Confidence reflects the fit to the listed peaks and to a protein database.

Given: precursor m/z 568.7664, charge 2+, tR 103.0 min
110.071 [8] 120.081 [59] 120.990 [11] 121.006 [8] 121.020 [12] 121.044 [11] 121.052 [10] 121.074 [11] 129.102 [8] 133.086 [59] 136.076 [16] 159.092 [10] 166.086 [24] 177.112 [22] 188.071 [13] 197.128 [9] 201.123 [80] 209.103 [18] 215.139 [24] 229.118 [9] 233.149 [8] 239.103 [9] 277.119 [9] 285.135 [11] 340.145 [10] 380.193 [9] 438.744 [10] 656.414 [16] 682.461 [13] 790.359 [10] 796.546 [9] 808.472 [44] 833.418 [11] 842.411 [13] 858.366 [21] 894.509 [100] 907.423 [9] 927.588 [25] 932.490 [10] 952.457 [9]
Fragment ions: b2+ +FH = 285.135; b7+ = 858.366; imm. H = 110.071; imm. F = 120.081
Putative peptide: FHSEIEDFL
Probability correct: 0.70
Competing matches: WALGADEDFL 0.10; something else 0.20
Another sequence also explains some of the peaks.
Measured neutral mass: 1135.518 Da

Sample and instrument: Biological source: Homo sapiens. Conditions of this sample: material: primary tumor tissue (colon); clinical group: colorectal adenocarcinoma; extract: HLA class I peptides (W6/32 immunoprecipitation). Proteolytic digestion was not part of the sample preparation. Instrument for these spectra: Orbitrap Ascend.